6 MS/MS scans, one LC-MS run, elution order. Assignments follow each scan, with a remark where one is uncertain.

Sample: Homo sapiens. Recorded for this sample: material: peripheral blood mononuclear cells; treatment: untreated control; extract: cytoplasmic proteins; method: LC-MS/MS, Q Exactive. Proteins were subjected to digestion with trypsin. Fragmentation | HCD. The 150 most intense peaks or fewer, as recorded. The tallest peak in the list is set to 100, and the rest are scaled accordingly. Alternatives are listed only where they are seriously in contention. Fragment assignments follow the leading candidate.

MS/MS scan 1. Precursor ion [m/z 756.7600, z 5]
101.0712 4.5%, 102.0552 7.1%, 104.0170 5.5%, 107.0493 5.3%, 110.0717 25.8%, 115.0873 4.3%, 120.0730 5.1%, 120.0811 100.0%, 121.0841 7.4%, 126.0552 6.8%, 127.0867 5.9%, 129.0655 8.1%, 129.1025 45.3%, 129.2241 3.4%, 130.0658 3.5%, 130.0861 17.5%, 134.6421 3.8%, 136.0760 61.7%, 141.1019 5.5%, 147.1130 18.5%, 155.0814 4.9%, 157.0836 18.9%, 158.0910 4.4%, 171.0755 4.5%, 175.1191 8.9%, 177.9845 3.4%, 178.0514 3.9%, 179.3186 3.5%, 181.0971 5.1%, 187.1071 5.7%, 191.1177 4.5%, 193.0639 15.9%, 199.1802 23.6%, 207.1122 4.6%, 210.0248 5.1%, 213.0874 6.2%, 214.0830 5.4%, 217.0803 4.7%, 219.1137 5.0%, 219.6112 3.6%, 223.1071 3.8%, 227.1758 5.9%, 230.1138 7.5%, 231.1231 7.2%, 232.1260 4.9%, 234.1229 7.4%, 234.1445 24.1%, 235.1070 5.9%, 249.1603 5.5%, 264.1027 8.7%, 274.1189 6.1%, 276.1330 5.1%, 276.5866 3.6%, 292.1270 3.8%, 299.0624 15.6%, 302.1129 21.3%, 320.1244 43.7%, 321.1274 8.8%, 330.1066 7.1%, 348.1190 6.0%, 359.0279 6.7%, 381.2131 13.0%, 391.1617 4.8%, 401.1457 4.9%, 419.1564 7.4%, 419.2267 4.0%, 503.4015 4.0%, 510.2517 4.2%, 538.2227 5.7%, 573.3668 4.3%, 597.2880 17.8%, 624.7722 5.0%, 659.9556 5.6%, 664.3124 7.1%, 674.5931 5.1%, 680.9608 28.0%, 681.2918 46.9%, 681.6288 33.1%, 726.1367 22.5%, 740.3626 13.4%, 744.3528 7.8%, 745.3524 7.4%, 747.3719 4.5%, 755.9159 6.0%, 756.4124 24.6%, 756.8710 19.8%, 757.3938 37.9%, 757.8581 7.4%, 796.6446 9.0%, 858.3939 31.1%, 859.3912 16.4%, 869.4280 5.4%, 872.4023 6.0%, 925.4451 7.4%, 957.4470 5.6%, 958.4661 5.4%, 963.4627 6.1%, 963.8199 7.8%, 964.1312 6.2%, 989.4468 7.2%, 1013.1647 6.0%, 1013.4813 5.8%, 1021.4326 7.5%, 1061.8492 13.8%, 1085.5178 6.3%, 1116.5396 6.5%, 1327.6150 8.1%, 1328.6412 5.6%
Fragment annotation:
147.1130: y1
234.1445: y2
381.2131: y3
510.2517: y4
597.2880: y5
744.3528: y6
858.3939: y7
1327.6150: y12
664.3124: y12^2
963.4627: y24^3
129.1025: y1-H2O
130.0861: y1-NH3
213.0874: b2-CH4SO
681.2918: b6-CH4SO
1021.4326: b16-H2O^2
101.0712: immonium Q
102.0552: immonium E
110.0717: immonium H
120.0811: immonium F
136.0760: immonium Y
121.0841: immonium F iso1
745.3524: y6 iso1
859.3912: y7 iso1
Plausible peptides:
#1 (ac)-M(ox)SSYAFFVQTC(cam)REEHKKKHPDASVNFSEFSK - 0.85
Explained intensity: 40%
Residues whose order the peaks leave open: M1-F7, V8-H19, P20-V24

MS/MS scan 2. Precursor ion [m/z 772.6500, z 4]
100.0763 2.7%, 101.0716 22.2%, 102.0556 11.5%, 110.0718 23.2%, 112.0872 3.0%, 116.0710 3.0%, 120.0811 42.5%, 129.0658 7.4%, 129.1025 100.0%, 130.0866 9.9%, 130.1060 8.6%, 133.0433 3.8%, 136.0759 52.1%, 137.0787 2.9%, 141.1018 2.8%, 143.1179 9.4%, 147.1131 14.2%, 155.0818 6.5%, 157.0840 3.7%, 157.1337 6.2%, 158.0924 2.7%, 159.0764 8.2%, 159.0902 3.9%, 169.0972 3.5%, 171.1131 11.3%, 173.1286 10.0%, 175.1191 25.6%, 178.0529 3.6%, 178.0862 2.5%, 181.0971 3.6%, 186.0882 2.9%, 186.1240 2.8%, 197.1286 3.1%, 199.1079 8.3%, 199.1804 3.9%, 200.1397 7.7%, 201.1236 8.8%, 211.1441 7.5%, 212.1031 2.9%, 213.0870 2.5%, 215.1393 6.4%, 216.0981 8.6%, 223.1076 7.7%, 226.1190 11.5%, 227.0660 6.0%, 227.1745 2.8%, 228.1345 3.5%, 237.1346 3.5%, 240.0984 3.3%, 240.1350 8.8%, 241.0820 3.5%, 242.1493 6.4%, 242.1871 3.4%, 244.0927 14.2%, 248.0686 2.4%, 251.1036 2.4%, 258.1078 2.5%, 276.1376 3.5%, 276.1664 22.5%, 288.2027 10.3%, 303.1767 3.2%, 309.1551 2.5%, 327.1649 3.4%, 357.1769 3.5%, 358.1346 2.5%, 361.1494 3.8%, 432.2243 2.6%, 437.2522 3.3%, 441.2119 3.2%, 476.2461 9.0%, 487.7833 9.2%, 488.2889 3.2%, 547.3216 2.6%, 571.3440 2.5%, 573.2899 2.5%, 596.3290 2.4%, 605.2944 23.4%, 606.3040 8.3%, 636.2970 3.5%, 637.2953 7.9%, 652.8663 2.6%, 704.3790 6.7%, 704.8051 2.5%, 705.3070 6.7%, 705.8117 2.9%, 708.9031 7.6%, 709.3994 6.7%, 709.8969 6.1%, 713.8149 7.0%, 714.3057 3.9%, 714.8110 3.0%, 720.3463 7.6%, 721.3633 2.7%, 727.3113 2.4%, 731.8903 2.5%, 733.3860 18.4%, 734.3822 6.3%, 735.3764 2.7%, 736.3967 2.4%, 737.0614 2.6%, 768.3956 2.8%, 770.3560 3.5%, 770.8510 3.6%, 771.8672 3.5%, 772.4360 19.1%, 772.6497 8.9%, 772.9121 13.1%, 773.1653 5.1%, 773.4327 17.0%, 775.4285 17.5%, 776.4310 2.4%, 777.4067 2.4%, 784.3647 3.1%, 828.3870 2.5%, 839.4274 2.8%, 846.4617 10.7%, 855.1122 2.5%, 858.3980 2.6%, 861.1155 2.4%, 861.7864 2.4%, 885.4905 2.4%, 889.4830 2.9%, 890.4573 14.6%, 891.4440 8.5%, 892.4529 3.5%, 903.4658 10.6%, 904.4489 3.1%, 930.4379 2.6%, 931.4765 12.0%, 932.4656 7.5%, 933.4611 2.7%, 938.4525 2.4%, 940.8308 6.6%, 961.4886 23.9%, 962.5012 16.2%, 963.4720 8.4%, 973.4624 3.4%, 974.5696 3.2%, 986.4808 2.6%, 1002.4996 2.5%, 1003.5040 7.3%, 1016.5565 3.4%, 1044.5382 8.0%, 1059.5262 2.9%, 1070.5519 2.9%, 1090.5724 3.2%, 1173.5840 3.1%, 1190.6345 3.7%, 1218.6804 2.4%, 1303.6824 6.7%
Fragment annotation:
175.1191: y1
276.1664: y2
476.2461: y4
605.2944: y5
733.3860: y6
846.4617: y7
974.5696: y8
487.7833: y8^2
1190.6345: y10
708.9031: y12^2
903.4658: y22^3
251.1036: b2
636.2970: b5
158.0924: y1-NH3
885.4905: y15-NH3^2
361.1494: b3-H2O
223.1076: a2
101.0716: immonium Q
102.0556: immonium E
112.0872: immonium R-NH3
136.0759: immonium Y
137.0787: immonium Y iso1
488.2889: y8^2 iso1
637.2953: b5 iso1
709.3994: y12^2 iso1
709.8969: y12^2 iso2
Plausible peptides:
#1 YSQKEDKYEEEIKILTDKLKEAETR selected as M+1 - 0.85
#2 YSQ(deam)KEDKYEEEIKILTDKLKEAETR - 0.05
Either deamidation, or the instrument picked a heavier isotope.
Explained intensity: 25%
Residues whose order the peaks leave open: Y1-S2, K4-E5, D6-K13, T16-D17, A22-E23

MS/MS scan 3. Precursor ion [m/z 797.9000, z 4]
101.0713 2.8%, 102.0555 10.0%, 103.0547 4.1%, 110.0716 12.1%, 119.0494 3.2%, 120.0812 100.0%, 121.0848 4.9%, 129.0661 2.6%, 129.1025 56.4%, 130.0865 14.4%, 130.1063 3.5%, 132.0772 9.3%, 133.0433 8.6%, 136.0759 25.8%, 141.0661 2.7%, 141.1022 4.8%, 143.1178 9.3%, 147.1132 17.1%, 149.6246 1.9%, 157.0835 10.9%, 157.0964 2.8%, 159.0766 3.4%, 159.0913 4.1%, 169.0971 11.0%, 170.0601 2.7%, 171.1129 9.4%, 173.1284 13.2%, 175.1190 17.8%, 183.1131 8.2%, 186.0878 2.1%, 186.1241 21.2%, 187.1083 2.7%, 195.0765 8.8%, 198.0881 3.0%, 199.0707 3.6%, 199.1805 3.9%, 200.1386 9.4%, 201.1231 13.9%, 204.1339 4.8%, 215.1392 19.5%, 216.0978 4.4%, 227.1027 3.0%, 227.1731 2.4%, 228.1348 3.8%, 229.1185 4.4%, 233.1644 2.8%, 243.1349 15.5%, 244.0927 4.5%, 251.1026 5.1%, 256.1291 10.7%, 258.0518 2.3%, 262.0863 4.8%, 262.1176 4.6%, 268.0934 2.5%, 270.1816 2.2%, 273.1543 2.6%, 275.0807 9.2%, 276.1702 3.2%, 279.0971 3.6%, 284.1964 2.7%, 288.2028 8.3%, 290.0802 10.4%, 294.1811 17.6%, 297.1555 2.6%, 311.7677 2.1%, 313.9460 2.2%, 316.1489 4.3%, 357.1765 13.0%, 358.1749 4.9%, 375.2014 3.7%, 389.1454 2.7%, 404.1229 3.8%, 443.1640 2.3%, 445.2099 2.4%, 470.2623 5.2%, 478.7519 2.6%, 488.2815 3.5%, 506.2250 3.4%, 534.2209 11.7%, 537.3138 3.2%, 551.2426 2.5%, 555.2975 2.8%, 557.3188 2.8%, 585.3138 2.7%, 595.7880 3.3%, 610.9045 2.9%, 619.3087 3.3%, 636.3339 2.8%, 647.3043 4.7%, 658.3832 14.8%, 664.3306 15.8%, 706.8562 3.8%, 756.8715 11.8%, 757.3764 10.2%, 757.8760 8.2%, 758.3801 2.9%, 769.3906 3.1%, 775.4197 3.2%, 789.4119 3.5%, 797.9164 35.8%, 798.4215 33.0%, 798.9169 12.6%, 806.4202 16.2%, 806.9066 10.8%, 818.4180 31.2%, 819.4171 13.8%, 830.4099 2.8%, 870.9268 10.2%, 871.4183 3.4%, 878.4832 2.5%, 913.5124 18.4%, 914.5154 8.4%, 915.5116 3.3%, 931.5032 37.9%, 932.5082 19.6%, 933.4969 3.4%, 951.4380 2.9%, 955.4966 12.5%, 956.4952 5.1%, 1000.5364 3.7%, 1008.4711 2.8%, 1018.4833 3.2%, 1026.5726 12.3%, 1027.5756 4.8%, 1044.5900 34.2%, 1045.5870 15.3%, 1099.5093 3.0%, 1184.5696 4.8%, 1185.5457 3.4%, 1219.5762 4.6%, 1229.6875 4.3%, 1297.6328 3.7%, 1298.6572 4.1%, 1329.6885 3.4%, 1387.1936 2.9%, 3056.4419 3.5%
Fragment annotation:
147.1132: y1
294.1811: y2
636.3339: y5
955.4966: y7
1184.5696: y9
1297.6328: y10
756.8715: y12^2
806.4202: y13^2
870.9268: y14^2
243.1349: b2
357.1765: b3
470.2623: b4
913.5124: b8
1026.5726: b9
129.1025: y1-H2O
130.0865: y1-NH3
276.1702: y2-H2O
619.3087: y5-NH3
775.4197: y6-NH3
3056.4419: y25-H2O
215.1392: a2
316.1489: int. SLD
375.2014: int. LFN
389.1454: int. C(cam)EV
404.1229: int. NC(cam)E
506.2250: int. LNDY
102.0555: immonium E
120.0812: immonium F
133.0433: immonium C(cam)
136.0759: immonium Y
121.0848: immonium F iso1
130.1063: y1-H2O iso1
757.3764: y12^2 iso1
757.8760: y12^2 iso2
758.3801: y12^2 iso3
914.5154: b8 iso1
915.5116: b8 iso2
956.4952: y7 iso1
1027.5756: b9 iso1
Plausible peptides:
#1 LENLKSLDLFNC(cam)EVTNLNDYRENVFK selected as M+1 - 0.85
Explained intensity: 41%
Residues whose order the peaks leave open: L1-E2, K5-D8, F10-C12, T15-N16, N18-D19, Y20-R21, E22-V24

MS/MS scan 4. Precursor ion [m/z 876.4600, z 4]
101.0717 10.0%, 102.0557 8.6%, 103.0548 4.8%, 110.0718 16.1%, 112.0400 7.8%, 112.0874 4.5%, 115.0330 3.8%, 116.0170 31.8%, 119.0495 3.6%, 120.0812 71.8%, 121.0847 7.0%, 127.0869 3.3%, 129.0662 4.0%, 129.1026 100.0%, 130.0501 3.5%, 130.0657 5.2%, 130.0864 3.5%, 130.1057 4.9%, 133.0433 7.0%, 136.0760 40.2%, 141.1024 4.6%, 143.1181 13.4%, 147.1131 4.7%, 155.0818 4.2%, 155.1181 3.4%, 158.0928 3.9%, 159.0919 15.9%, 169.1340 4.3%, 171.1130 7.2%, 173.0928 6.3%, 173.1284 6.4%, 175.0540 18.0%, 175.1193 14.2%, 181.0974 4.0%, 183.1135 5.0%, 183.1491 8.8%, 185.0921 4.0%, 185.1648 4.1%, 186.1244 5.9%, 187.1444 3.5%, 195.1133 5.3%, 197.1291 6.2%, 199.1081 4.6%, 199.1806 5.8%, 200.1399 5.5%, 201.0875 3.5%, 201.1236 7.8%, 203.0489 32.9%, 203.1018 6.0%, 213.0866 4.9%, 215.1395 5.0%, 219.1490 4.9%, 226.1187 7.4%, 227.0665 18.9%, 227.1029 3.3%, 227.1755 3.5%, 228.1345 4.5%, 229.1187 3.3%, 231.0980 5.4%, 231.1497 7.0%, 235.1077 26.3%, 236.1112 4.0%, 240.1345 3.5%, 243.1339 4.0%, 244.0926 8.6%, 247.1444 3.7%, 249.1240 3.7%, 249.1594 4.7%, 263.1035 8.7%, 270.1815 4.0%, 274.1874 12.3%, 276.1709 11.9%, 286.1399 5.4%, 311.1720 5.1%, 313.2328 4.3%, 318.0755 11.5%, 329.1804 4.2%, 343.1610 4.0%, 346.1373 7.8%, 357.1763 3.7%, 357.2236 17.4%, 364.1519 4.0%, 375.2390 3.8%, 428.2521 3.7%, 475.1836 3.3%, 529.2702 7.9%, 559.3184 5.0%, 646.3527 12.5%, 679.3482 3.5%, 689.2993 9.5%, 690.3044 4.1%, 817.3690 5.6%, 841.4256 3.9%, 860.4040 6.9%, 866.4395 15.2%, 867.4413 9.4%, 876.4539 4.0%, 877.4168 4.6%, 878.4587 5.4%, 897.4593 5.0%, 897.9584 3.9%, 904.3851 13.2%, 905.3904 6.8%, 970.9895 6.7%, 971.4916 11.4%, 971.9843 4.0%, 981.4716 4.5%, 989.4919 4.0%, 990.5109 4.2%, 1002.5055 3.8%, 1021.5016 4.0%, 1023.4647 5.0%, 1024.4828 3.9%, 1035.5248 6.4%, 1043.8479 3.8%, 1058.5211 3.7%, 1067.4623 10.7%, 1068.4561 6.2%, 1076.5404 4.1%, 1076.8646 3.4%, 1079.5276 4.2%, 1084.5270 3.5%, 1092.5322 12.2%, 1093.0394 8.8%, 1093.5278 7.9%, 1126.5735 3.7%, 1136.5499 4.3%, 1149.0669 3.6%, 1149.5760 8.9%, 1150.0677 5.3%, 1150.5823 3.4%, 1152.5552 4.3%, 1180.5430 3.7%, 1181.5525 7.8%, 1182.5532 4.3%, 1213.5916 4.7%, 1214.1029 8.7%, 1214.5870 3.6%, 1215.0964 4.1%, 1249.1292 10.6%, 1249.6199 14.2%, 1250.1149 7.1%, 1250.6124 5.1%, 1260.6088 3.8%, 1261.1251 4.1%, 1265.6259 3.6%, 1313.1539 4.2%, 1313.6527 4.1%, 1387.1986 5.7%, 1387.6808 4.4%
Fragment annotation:
175.1193: y1
274.1874: y2
559.3184: y5
646.3527: y6
866.4395: y8
981.4716: y9
1181.5525: y11
897.4593: y16^2
970.9895: y17^2
1035.5248: y18^2
1092.5322: y19^2
1149.0669: y20^2
1213.5916: y21^2
1249.1292: y22^2
1313.1539: y23^2
1076.5404: y29^3
276.1709: b2
375.2390: b3
158.0928: y1-NH3
357.2236: b3-H2O
876.4539: prec^4
244.0926: int. ADG
286.1399: int. VAD
311.1720: int. KAE-H2O
329.1804: int. KAE
343.1610: int. VADG
357.1763: int. ELN
102.0557: immonium E
112.0874: immonium R-NH3
120.0812: immonium F
136.0760: immonium Y
121.0847: immonium F iso1
867.4413: y8 iso1
897.9584: y16^2 iso1
971.4916: y17^2 iso1
1093.0394: y19^2 iso1
1149.5760: y20^2 iso1
1150.0677: y20^2 iso2
1182.5532: y11 iso1
1214.1029: y21^2 iso1
1249.6199: y22^2 iso1
1250.1149: y22^2 iso2
1250.6124: y22^2 iso3
1313.6527: y23^2 iso1
Plausible peptides:
#1 KFVADGIFKAELNEFLTRELAEDGYSGVEVR - 0.90
Explained intensity: 36%
Residues whose order the peaks leave open: K1-F2, A4-F8, L16-L20, A21-E22, G24-Y25, G27-E29

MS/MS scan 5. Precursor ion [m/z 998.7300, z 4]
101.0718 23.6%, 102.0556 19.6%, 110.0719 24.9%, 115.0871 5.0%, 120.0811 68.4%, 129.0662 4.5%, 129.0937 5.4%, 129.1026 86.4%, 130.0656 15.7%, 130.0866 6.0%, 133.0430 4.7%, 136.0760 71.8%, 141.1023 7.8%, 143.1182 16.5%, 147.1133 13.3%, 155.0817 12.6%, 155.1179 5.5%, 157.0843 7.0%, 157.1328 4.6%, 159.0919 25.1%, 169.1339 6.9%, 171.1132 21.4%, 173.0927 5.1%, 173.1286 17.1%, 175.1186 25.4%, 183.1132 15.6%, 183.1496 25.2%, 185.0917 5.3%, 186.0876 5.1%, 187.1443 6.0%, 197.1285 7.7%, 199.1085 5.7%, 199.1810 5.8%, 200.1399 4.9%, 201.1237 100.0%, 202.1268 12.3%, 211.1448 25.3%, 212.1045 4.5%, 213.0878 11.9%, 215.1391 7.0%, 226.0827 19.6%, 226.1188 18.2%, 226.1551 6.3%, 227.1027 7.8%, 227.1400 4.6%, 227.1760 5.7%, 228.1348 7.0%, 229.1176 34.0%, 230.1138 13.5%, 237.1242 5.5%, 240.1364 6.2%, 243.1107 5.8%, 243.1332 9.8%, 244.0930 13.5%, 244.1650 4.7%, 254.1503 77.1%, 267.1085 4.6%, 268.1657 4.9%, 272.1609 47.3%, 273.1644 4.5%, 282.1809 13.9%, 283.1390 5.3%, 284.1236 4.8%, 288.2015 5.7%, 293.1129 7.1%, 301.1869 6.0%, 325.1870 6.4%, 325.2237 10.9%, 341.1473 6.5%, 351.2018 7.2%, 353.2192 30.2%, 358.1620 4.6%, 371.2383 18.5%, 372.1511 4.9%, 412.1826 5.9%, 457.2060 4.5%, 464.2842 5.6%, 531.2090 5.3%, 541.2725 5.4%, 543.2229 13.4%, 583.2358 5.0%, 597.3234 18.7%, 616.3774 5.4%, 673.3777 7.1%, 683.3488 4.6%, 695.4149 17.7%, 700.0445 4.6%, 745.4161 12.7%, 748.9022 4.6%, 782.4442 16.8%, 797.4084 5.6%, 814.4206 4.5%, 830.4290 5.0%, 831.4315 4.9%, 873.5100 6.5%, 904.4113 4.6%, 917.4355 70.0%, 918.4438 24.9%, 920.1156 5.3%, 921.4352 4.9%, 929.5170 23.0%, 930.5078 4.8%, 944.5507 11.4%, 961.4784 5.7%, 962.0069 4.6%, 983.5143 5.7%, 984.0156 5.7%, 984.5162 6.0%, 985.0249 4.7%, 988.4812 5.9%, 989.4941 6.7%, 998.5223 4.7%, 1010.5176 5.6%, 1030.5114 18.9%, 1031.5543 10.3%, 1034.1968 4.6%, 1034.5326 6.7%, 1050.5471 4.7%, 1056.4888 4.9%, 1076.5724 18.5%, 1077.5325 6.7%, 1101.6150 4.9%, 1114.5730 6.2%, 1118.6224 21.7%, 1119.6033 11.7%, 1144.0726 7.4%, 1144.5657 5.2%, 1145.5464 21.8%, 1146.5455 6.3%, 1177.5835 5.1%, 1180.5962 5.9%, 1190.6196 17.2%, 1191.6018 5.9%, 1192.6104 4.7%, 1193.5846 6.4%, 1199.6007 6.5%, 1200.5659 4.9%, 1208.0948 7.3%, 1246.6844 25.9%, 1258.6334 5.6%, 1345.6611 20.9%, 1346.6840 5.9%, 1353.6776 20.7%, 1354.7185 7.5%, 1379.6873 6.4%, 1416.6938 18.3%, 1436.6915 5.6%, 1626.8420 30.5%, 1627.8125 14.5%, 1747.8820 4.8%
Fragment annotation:
175.1186: y1
288.2015: y2
616.3774: y5
745.4161: y6
873.5100: y7
944.5507: y8
1118.6224: y10
1246.6844: y11
673.3777: y12^2
830.4290: y15^2
1010.5176: y19^2
1208.0948: y22^2
1379.6873: y25^2
920.1156: y25^3
1034.1968: y28^3
229.1176: b2
358.1620: b3
1199.6007: y22-NH3^2
583.2358: b5-NH3
201.1237: a2
372.1511: int. ENQ
101.0718: immonium Q
102.0556: immonium E
110.0719: immonium H
136.0760: immonium Y
202.1268: a2 iso1
1034.5326: y28^3 iso1
Plausible peptides:
#1 DIENQYETQITQ(deam)IEHEVSSSGQEVQSSAKEVTQLR - 0.25
#2 DIENQYETQITQIEHEVSSSGQ(deam)EVQSSAKEVTQLR - 0.20
#3 DIEN(deam)QYETQITQIEHEVSSSGQEVQSSAKEVTQLR - 0.20
#4 DIENQ(deam)YETQITQIEHEVSSSGQEVQSSAKEVTQLR - 0.10
The fragments leave the site open.

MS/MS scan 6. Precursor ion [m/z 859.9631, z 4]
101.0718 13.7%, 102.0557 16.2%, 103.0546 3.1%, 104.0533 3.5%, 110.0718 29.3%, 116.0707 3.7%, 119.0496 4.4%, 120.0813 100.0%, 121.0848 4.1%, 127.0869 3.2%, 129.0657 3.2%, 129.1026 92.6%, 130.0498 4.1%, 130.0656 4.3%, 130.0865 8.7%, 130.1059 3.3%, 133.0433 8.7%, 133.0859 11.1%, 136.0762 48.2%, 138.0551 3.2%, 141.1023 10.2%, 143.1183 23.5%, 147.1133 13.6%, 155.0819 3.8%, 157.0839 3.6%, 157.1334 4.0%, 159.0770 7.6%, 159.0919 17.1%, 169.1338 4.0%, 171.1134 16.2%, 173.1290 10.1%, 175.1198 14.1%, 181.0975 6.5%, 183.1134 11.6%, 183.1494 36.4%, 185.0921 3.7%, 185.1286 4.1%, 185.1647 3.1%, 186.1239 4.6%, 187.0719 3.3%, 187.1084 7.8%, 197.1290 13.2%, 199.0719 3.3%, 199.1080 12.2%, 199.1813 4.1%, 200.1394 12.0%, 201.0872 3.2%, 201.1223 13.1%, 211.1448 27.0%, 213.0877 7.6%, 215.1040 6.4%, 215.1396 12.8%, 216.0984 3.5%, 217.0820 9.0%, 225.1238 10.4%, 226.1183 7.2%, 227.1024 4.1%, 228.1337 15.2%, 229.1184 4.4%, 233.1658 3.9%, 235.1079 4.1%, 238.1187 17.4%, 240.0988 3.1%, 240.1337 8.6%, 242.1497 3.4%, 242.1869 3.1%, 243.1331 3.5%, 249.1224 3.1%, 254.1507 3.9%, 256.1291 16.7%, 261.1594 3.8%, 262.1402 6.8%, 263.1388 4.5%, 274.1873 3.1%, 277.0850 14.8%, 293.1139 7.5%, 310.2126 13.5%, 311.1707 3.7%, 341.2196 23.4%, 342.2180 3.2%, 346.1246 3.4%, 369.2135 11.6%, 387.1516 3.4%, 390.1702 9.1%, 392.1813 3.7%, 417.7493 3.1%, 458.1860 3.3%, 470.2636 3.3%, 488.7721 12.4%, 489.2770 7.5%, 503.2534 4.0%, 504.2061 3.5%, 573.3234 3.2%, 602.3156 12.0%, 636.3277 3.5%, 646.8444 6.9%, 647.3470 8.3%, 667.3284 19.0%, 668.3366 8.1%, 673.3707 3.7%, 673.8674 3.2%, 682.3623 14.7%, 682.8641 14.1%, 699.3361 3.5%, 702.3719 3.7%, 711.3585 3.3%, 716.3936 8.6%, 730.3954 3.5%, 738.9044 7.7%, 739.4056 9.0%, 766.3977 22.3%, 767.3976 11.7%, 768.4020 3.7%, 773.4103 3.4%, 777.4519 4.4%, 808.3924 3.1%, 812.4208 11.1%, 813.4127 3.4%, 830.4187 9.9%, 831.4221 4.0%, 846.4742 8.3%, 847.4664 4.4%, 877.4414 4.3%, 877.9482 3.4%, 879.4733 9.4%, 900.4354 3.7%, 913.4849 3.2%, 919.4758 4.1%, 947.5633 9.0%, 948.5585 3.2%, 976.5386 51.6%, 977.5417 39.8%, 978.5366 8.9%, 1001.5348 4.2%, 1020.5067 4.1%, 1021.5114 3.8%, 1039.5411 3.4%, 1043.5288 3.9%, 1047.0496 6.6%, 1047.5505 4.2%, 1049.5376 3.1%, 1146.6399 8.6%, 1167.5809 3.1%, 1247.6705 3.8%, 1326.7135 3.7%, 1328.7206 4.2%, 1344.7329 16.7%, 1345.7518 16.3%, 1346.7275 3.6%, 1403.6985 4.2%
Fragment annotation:
147.1133: y1
262.1402: y2
667.3284: y5
766.3977: y6
879.4733: y7
976.5386: y8
488.7721: y8^2
1146.6399: y10
1247.6705: y11
1344.7329: y12
171.1134: b2
777.4519: b7
417.7493: b8^2
947.5633: b9
646.8444: b12^2
682.3623: b13^2
738.9044: b14^2
812.4208: b15^2
1047.0496: b19^2
129.1026: y1-H2O
130.0865: y1-NH3
1326.7135: y12-H2O
573.3234: b11-H2O^2
673.3707: b13-H2O^2
730.3954: b14-NH3^2
143.1183: a2
242.1869: a3
238.1187: int. PTG-H2O
256.1291: int. PTG
310.2126: int. PIV
341.2196: int. LNL
346.1246: int. SEE
369.2135: int. LPTG
390.1702: int. IM(ox)E
392.1813: int. VYE
470.2636: int. ELNL
503.2534: int. IM(ox)EL
602.3156: int. PIVYE
102.0557: immonium E
104.0533: immonium M
110.0718: immonium H
136.0762: immonium Y
489.2770: y8^2 iso1
647.3470: b12^2 iso1
668.3366: y5 iso1
673.8674: b13-H2O^2 iso1
682.8641: b13^2 iso1
739.4056: b14^2 iso1
767.3976: y6 iso1
768.4020: y6 iso2
948.5585: b9 iso1
977.5417: y8 iso1
978.5366: y8 iso2
1047.5505: b19^2 iso1
Plausible peptides:
#1 GIVKHLEGLSEEAIM(ox)ELNLPTGIPIVYELDK - 0.99
Explained intensity: 50%
Residues whose order the peaks leave open: G1-I2, V3-E7, S10-E12, E16-L19, G22-I23, Y27-L29